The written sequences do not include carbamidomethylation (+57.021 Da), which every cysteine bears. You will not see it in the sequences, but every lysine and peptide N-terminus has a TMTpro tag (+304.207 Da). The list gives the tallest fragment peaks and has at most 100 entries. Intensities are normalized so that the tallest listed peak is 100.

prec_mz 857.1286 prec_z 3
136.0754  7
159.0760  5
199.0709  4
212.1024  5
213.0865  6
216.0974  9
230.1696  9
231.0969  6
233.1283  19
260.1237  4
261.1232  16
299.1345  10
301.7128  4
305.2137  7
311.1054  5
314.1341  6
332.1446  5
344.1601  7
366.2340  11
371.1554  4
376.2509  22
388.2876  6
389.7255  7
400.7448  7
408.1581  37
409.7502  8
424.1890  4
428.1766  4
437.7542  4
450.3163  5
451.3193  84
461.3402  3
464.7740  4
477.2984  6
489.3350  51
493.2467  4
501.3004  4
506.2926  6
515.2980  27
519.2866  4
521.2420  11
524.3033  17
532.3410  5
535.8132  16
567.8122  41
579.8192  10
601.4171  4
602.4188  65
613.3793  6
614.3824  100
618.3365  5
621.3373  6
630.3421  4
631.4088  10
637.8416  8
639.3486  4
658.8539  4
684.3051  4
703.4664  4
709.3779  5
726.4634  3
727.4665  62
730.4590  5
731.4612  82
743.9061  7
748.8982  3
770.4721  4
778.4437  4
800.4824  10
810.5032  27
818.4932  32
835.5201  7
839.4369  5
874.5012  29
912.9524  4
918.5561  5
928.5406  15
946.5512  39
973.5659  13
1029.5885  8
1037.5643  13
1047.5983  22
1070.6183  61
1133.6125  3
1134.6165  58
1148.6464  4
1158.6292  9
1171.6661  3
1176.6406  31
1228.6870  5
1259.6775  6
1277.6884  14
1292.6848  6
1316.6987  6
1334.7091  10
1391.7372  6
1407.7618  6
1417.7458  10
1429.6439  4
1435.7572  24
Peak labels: y1 (451.3193), y2 (614.3824), y3 (727.4665), y4 (874.5012), y4(2+) (437.7542), y5 (1037.5643), y5(2+) (519.2866), y6 (1134.6165), y6(2+) (567.8122), y7(2+) (618.3365), y8 (1292.6848), b1 (376.2509), b2 (489.3350), b3 (602.4188), b4 (731.4612), b5 (818.4932), b6 (946.5512), b7 (1047.5983), b8 (1176.6406), b9 (1277.6884), b10 (1334.7091), b11 (1435.7572), y4-CH4SO (810.5032), y5-CH4SO (973.5659), y6-CH4SO (1070.6183), y6-CH4SO(2+) (535.8132), y7-CH4SO (1171.6661), y8-CH4SO (1228.6870), y8-H2O(2+) (637.8416), b5-H2O (800.4824), b6-H2O (928.5406), b7-H2O (1029.5885), b8-H2O (1158.6292), b9-H2O (1259.6775), b10-H2O (1316.6987), b11-H2O (1417.7458), a2 (461.3402), a4 (703.4664), a6 (918.5561), a8 (1148.6464), a11 (1407.7618), int. TG (159.0760), int. TE-H2O (213.0865), int. SQ (216.0974), int. TE (231.0969), int. PY-CO (233.1283), int. TGT (260.1237), int. PY (261.1232), int. YM(+15.99) (311.1054), int. TET-H2O (314.1341), int. TET (332.1446), int. PYM(+15.99) (408.1581), int. YM(+15.99)L (424.1890), int. PYM(+15.99)L (521.2420), int. PYM(+15.99)LY (684.3051), imm. Y (136.0754), cleaved tag (305.2137)
Potential peptides: {"AIIESQTETGTPYM(+15.99)LYK": "secure"}
PTMs: oxidation on M14
Molecular formula: C103[13C]14H187N21[15N]4O36S
Theoretical neutral mass: 2568.3642 Da
Precursor mass error: -0.1 ppm
Explained intensity: 81%
Bonds covered: 16 of 16
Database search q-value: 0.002
From protein: Ribonucleoside-diphosphate reductase large subunit (RRM1, P23921)
Species: Homo sapiens

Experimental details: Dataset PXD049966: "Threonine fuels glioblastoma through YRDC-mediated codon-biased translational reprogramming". The sample originates from Homo sapiens. The peptides result from digestion with trypsin. Acquisition: HCD on Orbitrap Fusion Lumos.